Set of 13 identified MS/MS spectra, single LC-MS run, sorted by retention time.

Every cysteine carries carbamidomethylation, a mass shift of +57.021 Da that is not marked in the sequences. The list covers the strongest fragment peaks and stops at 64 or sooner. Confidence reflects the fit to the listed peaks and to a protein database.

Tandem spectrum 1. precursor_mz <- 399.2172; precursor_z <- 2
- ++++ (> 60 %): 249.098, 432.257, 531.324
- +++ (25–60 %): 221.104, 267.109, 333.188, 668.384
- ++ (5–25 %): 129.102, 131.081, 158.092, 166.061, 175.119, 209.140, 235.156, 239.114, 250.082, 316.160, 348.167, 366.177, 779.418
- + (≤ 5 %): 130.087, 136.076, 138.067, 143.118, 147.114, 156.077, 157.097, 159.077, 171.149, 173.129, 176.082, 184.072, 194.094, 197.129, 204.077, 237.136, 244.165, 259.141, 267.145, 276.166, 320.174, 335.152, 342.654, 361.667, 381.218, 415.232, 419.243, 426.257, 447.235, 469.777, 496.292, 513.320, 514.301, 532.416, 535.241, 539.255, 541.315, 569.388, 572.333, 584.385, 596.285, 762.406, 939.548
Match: EHVVGTR, probability 99%
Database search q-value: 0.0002
Protein match: Laminin subunit beta-2 (LAMB2, P55268)
Order not fixed by the main ion series: none
Peak labels: 531.32 y5, 432.26 y4, 249.10 b2-H2O, 267.11 b2, 668.38 y6, 333.19 y3, 175.12 y1, 348.17 b3-H2O, 366.18 b3, 239.11 a2, 158.09 y1-NH3, 316.16 y3-NH3, 131.08 GT-CO internal, 129.10 VG-CO internal, 209.14 HV-CO internal, 237.14 HV internal, 415.23 y4-NH3, 159.08 GT internal, 259.14 y2-NH3, 276.17 y2, 447.24 b4-H2O, 514.30 y5-NH3, 157.10 VG internal

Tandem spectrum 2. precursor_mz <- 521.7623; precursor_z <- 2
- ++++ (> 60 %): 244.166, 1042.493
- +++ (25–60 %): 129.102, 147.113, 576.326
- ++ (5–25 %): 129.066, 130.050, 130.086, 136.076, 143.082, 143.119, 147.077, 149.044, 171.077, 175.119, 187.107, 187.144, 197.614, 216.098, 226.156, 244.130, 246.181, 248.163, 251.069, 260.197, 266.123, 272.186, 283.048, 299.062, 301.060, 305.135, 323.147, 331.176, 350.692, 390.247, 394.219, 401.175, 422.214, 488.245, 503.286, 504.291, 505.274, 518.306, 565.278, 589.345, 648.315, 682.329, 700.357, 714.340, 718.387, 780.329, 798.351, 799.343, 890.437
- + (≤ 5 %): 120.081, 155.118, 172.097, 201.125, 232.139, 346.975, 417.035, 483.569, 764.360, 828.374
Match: QSIHDSEVK, probability 90%
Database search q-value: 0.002
Protein match: WD repeat-containing protein 64 (WDR64, B1ANS9)
Order not fixed by the main ion series: Q1-S2, H4-E7
Peak labels: 129.10 y1-H2O, 147.11 y1, 130.09 y1-NH3, 216.10 b2, 246.18 y2, 780.33 b7-NH3, 714.34 y6

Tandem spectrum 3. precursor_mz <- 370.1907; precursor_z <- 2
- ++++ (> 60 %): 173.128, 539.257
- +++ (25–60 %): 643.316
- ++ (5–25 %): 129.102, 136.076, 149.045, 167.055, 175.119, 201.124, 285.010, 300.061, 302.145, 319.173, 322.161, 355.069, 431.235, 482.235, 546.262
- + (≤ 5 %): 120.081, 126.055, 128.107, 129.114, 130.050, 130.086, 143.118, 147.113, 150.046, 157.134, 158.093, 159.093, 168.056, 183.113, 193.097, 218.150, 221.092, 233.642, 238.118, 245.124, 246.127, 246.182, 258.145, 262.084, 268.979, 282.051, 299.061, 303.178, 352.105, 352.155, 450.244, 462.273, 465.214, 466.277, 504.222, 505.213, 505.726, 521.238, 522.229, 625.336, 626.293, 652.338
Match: SLGYGSR, probability 98%
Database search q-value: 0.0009
Order not fixed by the main ion series: G5-S6
Peak labels: 539.26 y5, 173.13 a2, 136.08 Imm-Y, 201.12 b2, 175.12 y1, 482.24 y4, 319.17 y3, 302.15 y3-NH3, 158.09 y1-NH3, 522.23 y5-NH3, 193.10 GY-CO internal, 652.34 y6, 258.15 b3, 245.12 y2-NH3, 221.09 GY internal, 183.11 b2-H2O, 465.21 y4-NH3, 129.11 Imm-R

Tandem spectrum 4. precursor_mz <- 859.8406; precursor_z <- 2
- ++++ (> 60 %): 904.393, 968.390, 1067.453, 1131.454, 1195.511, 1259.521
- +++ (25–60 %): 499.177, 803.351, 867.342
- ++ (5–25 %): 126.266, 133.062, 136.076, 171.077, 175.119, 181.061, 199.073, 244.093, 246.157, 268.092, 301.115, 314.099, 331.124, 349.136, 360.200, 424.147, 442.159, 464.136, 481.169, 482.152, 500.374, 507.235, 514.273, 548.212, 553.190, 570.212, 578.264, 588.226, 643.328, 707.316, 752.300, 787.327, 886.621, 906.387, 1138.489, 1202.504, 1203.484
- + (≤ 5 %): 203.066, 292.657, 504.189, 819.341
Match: ESDQGAYTCEAM(+15.99)NAR, probability 99%
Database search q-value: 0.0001
Protein match: Basement membrane-specific heparan sulfate proteoglycan core protein (HSPG2, P98160)
Order not fixed by the main ion series: E1-Q4
Peak labels: 1131.45 y9, 1067.45 y9-CH4SO, 1195.51 y11-CH4SO, 904.39 y8-CH4SO, 968.39 y8, 1259.52 y11, 867.34 y7, 499.18 b5-H2O, 803.35 y7-CH4SO, 1138.49 y10-CH4SO, 578.26 y5, 570.21 b6-H2O, 331.12 SDQ internal, 1202.50 y10, 314.10 b3-H2O, 175.12 y1, 244.09 DQ internal, 136.08 Imm-Y, 360.20 y3, 442.16 b4-H2O, 507.24 y4, 707.32 y6, 301.12 DQG internal, 199.07 b2-H2O, 514.27 y5-CH4SO, 246.16 y2, 588.23 b6, 203.07 SD internal

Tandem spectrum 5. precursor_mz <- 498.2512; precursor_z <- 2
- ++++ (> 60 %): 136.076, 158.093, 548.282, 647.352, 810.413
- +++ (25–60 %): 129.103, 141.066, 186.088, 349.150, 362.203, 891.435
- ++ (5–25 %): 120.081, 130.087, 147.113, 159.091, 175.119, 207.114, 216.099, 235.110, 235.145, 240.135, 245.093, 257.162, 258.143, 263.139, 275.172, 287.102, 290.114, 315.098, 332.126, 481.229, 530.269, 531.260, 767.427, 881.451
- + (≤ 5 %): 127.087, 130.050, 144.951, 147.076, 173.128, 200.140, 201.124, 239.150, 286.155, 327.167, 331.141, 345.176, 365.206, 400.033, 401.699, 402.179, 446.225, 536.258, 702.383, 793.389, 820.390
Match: NAYVWSQK, probability 99%
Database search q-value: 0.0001
Protein match: Actin-related protein 2/3 complex subunit 1A (ARPC1A, Q92747)
Order not fixed by the main ion series: none
Peak labels: 158.09 a2, 548.28 y4, 136.08 Imm-Y, 810.41 y6, 647.35 y5, 362.20 y3, 186.09 b2, 129.10 y1-H2O, 349.15 b3, 147.11 y1, 159.09 Imm-W, 258.14 y2-NH3, 275.17 y2, 235.15 YV-CO internal, 130.09 y1-NH3, 881.45 y7, 216.10 SQ internal, 531.26 y4-NH3, 257.16 y2-H2O, 530.27 y4-H2O, 332.13 b3-NH3, 263.14 YV internal, 286.16 VW internal, 331.14 b3-H2O, 402.18 WSQ internal, 345.18 y3-NH3, 793.39 y6-NH3

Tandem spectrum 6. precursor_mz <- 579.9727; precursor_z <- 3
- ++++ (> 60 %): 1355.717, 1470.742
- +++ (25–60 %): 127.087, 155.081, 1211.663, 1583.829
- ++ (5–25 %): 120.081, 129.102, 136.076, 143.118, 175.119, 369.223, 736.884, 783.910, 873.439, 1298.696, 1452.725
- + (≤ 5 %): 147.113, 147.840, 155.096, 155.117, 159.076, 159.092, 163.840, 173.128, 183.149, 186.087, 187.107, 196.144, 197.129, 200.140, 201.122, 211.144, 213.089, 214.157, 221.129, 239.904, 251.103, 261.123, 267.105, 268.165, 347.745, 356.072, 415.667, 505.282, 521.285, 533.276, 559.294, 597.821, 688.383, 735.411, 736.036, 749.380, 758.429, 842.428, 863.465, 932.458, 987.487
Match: GPLDGSPYAQVQRPPR, probability 90%
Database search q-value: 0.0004
Protein match: Tensin-2 (TNS2, Q63HR2)
Order not fixed by the main ion series: G1-P2, P7-R13
Peak labels: 1470.74 y13, 1355.72 y12, 155.08 b2, 1583.83 y14, 127.09 a2, 1211.66 y10, 1452.73 y13-H2O, 175.12 y1, 136.08 Imm-Y, 1298.70 y11, 369.22 y3, 783.91 y14-NH3^2, 183.15 PL-CO internal, 597.82 y10-NH3^2, 268.17 b3, 261.12 PY internal, 211.14 PL internal

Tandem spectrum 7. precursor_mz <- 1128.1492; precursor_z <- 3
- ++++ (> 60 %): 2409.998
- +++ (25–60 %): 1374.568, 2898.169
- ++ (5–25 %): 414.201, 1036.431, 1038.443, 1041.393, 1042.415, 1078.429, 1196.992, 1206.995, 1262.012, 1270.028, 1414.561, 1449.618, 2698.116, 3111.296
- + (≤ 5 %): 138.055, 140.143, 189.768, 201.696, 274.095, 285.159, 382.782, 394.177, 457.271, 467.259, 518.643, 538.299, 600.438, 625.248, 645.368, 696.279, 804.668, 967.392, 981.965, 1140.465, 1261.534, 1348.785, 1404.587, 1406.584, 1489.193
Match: GTLGGVAECQPGTGQCFCKPHVCGQACASCK, probability 90%
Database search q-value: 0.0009
Protein match: Laminin subunit alpha-5 (LAMA5, O15230)
Order not fixed by the main ion series: G1-L3, G4-V6, A7-E8, C9-Q10, P11-K19, P20-H21, C23-Q25, C27-A28, S29-K31
Peak labels: 2410.00 y21, 2898.17 y25, 1374.57 y12, 2698.12 y23, 3111.30 y28, 1041.39 y9, 1196.99 y21-NH3^2, 394.18 y3, 1140.47 y10, 625.25 y5, 696.28 y6, 285.16 GGVA internal, 467.26 b6-H2O, 538.30 b7-H2O

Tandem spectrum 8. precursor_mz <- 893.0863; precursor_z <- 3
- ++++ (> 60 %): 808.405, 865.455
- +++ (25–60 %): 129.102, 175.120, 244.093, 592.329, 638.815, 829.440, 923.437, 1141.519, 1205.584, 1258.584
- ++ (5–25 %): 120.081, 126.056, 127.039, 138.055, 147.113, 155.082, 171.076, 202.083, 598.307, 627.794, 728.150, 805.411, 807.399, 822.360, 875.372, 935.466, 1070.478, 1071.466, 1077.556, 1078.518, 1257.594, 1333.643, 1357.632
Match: DQLEAHIQAAQAM(+15.99)LAM(+15.99)DTDETSKK, probability 99%
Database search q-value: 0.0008
Protein match: Laminin subunit alpha-5 (LAMA5, O15230)
Order not fixed by the main ion series: D1-Q2, L3-I7, A9-Q11, T18-D19, E20-K23
Peak labels: 808.41 y7, 244.09 b2, 638.82 b12^2, 923.44 y8, 1205.58 b11, 129.10 y1-H2O, 1141.52 y10, 592.33 y5, 807.40 b7, 147.11 y1, 935.47 b8, 627.79 y11^2, 1070.48 y9

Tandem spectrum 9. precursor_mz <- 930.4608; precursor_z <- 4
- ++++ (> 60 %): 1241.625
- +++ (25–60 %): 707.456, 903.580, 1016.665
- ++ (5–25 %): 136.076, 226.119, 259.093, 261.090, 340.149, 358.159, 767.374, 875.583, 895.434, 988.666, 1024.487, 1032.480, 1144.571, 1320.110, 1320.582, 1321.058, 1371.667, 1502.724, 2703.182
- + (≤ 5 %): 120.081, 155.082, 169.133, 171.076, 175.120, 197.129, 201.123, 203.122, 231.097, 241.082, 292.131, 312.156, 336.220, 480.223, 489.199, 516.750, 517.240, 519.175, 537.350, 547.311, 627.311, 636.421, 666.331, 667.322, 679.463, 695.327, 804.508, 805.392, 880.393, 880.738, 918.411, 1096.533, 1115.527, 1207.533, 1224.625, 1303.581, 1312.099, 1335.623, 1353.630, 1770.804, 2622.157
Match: RPGIIVAPVLPGAYQQSHSQGYGYM(+15.99)HQTSVSSMR, probability 90%
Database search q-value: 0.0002
Protein match: Isoform 2 of Nebulette (NEBL, O76041-2)
Order not fixed by the main ion series: R1-I5, G12-M25, S29-V30, S31-M33
Peak labels: 707.46 b7, 1016.67 b10, 903.58 b9, 2703.18 y24, 988.67 a10, 767.37 y7, 895.43 y8, 875.58 a9, 1032.48 y9, 136.08 Imm-Y, 226.12 PGA internal, 666.33 y6, 804.51 b8, 636.42 b6, 1303.58 y23^2, 175.12 y1, 480.22 y4, 516.75 y9^2, 537.35 b5, 517.24 PGAYQ internal, 1335.62 y12-CH4SO, 292.13 GAY internal, 1115.53 y10-CH4SO, 679.46 a7
Looks chimeric with: EEVMEPPLEEESLEAK, charge 2, m/z 929.93; its peaks: 259.09 b2, 358.16 b3, 547.31 y5, 805.39 y7, 1144.57 y10, 1241.63 y11

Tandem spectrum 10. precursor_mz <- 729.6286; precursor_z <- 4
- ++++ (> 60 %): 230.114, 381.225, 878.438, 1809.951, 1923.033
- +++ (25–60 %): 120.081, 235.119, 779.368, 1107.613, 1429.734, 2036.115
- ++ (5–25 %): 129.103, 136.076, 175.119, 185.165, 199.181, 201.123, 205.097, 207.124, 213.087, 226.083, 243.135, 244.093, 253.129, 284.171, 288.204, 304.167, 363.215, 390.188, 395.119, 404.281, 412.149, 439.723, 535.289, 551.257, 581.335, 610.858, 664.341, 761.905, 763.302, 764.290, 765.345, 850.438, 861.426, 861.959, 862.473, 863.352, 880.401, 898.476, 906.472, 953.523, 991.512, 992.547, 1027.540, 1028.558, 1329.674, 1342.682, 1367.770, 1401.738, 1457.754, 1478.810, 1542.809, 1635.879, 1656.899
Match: ENEGFGFVIISSLNRPESGSTITVPHK, probability 90%
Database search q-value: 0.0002
Protein match: Membrane-associated guanylate kinase, WW and PDZ domain-containing protein 2 (MAGI2, Q86UL8)
Order not fixed by the main ion series: E1-N2, E3-V8, N14-I22, T23-V24, H26-K27
Peak labels: 1809.95 y17, 381.23 y3, 1923.03 y18, 120.08 Imm-F, 235.12 PH internal, 2036.12 y19, 861.96 y16^2, 1635.88 y15, 226.08 b2-H2O, 412.15 b4-H2O, 581.34 y5, 363.22 y3-H2O, 284.17 y2, 304.17 GFV internal, 761.91 y14^2, 244.09 b2, 129.10 y1-H2O, 764.29 b7-NH3, 863.35 b8-NH3, 205.10 GF internal, 763.30 b7-H2O, 201.12 IS internal, 207.12 PH-CO internal

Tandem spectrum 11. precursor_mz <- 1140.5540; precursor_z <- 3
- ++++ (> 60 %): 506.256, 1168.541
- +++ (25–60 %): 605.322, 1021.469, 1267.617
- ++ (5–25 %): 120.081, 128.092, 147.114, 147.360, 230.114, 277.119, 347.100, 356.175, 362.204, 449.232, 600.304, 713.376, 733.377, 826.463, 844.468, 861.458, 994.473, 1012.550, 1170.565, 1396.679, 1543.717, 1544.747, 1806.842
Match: TQTSVTLLWVEEGVADFFEVFCQQVGSSQK, probability 90%
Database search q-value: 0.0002
Protein match: Receptor-type tyrosine-protein phosphatase O (PTPRO, Q16827)
Order not fixed by the main ion series: T1-Q2, T3-L8, W9-F17, S28-Q29
Peak labels: 1168.54 y10, 506.26 y5, 1267.62 y11, 605.32 y6, 1021.47 y9, 230.11 b2, 1396.68 y12, 826.46 b8-H2O, 1543.72 y13, 277.12 FE internal, 120.08 Imm-F, 362.20 y3, 844.47 b8, 449.23 y4, 861.46 y8, 733.38 y7, 1012.55 b9-H2O, 600.30 b6-H2O, 713.38 b7-H2O, 147.11 y1

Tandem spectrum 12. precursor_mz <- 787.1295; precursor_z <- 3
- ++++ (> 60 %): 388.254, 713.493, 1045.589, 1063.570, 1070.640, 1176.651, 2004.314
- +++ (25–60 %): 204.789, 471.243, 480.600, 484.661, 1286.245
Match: DKTIDLYTLLLEDILVLLQK, probability 90%
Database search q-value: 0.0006
Protein match: Rho guanine nucleotide exchange factor 12 (ARHGEF12, Q9NZN5)
Order not fixed by the main ion series: D1-L9, E12-I14, L15-L17, L18-K20
Peak labels: 1176.65 b10, 713.49 y6, 1063.57 b9, 1070.64 y9, 388.25 y3, 471.24 LLED internal

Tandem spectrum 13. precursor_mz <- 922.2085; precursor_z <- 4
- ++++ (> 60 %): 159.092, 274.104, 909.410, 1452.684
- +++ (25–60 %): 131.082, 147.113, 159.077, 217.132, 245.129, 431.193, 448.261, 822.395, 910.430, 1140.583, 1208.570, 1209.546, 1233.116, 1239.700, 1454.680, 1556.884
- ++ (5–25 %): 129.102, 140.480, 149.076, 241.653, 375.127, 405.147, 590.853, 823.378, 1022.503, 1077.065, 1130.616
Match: SADMWSFAVLLWELVTREVPFADLSNMEIGMK, probability 90%
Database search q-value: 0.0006
Protein match: Scaffold protein ILK (ILK, Q13418)
Order not fixed by the main ion series: S1-A2, W5-L11, W12-V19, P20-F21, A22-D23, N26-E28, I29-M31
Peak labels: 909.41 y8, 1452.68 y13, 274.10 b3, 159.09 Imm-W, 131.08 a2, 431.19 PFAD internal, 822.40 y7, 159.08 b2, 147.11 y1, 217.13 PF-CO internal, 245.13 PF internal, 448.26 y4, 910.43 y16-NH3^2, 1233.12 y21^2, 1208.57 y11, 405.15 b4, 1022.50 y9, 129.10 y1-H2O

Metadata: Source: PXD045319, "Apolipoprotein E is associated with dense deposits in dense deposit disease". The sample was obtained from Homo sapiens. Sample details: material: laser-microdissected glomeruli (FFPE kidney biopsy). Protein digestion was performed with trypsin.